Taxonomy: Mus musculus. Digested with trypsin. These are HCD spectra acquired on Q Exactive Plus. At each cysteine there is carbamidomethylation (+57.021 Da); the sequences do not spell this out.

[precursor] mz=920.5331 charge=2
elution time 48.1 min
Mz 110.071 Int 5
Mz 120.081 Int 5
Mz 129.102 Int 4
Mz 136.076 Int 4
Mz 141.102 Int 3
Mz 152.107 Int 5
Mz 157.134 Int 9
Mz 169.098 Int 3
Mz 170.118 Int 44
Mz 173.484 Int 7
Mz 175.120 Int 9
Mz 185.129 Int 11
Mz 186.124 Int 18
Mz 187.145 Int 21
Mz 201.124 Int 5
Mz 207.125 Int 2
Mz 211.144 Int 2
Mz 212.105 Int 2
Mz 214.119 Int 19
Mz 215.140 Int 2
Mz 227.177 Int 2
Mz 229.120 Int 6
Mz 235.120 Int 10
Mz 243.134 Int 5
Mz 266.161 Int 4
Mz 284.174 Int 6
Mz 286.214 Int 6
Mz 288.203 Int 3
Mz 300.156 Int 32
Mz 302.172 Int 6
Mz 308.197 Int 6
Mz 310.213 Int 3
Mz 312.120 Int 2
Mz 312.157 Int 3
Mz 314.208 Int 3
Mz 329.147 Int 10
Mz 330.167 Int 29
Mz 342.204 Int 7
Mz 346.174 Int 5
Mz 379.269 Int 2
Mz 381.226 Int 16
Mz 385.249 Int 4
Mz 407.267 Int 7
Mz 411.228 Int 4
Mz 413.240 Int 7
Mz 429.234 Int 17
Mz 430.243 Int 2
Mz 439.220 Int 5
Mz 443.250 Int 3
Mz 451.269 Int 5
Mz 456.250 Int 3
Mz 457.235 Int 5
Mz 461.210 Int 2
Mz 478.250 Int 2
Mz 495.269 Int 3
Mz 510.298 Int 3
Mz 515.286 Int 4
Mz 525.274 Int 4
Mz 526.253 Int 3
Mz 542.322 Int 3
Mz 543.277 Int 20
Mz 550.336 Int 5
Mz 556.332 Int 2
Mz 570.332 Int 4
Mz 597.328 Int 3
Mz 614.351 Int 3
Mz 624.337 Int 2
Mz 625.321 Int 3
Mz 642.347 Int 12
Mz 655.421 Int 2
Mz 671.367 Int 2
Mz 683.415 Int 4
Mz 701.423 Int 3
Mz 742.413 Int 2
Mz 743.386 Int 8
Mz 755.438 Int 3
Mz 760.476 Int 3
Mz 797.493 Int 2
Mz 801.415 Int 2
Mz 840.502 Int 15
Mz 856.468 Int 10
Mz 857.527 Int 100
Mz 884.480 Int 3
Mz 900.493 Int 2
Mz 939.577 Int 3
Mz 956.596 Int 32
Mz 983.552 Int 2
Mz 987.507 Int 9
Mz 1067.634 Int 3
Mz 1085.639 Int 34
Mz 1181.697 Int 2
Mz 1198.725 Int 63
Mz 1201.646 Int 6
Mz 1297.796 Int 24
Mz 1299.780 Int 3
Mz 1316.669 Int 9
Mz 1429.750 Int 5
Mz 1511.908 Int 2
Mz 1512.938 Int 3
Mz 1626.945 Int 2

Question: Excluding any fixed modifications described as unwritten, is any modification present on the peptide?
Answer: Yes, as follows: hydroxyisobutyrylation on K4.

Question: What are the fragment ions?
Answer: 175.12 (y1) | 288.20 (y2) | 451.27 (y3) | 550.34 (y4) | 760.48 (y6) | 857.53 (y7) | 956.60 (y8) | 1085.64 (y9) | 1198.73 (y10) | 1297.80 (y11) | 1511.91 (y12) | 1626.95 (y13) | 214.12 (b2) | 329.15 (b3) | 543.28 (b4) | 642.35 (b5) | 755.44 (b6) | 884.48 (b7) | 983.55 (b8) | 840.50 (y7-NH3) | 939.58 (y8-NH3) | 1067.63 (y9-H2O) | 1181.70 (y10-NH3) | 312.12 (b3-NH3) | 525.27 (b4-H2O) | 526.25 (b4-NH3) | 624.34 (b5-H2O) | 625.32 (b5-NH3) | 186.12 (a2) | 515.29 (a4) | 614.35 (a5) | 201.12 (internal EV-CO) | 211.14 (internal PI) | 215.14 (internal LE-CO) | 229.12 (internal EV) | 243.13 (internal LE) | 286.21 (internal K(hib)V-CO) | 302.17 (internal DK(hib)-CO) | 308.20 (internal PPI) | 310.21 (internal PIV) | 314.21 (internal K(hib)V) | 330.17 (internal DK(hib)) | 342.20 (internal VLE) | 407.27 (internal VPPI) | 429.23 (internal VDK(hib)) | 542.32 (internal DK(hib)VL) | 556.33 (internal K(hib)VLE) | 570.33 (internal PPIVY) | 683.42 (internal PPIVYL) | 136.08 (immonium Y)

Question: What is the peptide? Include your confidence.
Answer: {"NVDK(hib)VLEVPPIVYLR": "90%"}

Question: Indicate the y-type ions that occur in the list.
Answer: y1, y2, y3, y4, y6, y7, y8, y9, y10, y11, y12 and y13.

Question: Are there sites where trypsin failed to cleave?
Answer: None.

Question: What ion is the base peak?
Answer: The peak at m/z 857.527 is assigned to y7, which represents the last 7 residues (PPIVYLR), charge 1+.

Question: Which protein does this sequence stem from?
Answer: Cytosolic acyl coenzyme A thioester hydrolase (Acot7, Q91V12), residues 170 to 184.